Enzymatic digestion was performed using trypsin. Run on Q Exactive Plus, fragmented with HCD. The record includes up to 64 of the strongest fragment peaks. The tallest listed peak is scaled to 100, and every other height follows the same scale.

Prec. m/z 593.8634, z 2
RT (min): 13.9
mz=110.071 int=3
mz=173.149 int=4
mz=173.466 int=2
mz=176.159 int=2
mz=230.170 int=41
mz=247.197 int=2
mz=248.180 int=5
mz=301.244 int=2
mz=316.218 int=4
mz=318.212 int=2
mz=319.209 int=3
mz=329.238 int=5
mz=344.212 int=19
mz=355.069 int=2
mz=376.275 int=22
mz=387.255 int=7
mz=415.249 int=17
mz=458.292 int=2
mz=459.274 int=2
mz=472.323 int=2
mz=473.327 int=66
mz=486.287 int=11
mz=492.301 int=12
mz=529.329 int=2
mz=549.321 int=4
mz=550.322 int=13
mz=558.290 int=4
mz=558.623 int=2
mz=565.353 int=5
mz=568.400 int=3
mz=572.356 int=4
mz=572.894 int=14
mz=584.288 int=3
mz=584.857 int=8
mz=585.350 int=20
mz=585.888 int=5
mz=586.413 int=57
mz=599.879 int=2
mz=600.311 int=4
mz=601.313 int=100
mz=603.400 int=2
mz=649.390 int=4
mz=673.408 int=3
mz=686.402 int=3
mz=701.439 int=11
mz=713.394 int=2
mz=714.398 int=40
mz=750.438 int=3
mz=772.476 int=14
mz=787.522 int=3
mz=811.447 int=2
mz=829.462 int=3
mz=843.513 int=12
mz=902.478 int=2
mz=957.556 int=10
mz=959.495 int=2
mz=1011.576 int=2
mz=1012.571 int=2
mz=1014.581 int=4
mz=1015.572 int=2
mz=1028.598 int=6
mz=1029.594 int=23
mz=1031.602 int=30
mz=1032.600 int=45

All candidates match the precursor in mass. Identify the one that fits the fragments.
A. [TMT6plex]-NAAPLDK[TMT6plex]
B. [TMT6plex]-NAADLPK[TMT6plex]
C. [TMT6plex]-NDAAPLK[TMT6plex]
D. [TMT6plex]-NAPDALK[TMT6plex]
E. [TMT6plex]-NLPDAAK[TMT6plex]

The answer is [TMT6plex]-NAADLPK[TMT6plex], option B.

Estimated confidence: confident
Fragment assignments: y1 at 376.28; y2 at 473.33; y3 at 586.41; y4 at 701.44; y5 at 772.48; y6 at 843.51; b1 at 344.21; b2 at 415.25; b3 at 486.29; b4 at 601.31; b5 at 714.40; b6 at 811.45; y3-H2O at 568.40; b4-NH3 at 584.29; a1 at 316.22; a2 at 387.26; a3 at 458.29; a5 at 686.40; prec-H2O²⁺ at 584.86; prec-NH3²⁺ at 585.35; tag ion at 230.17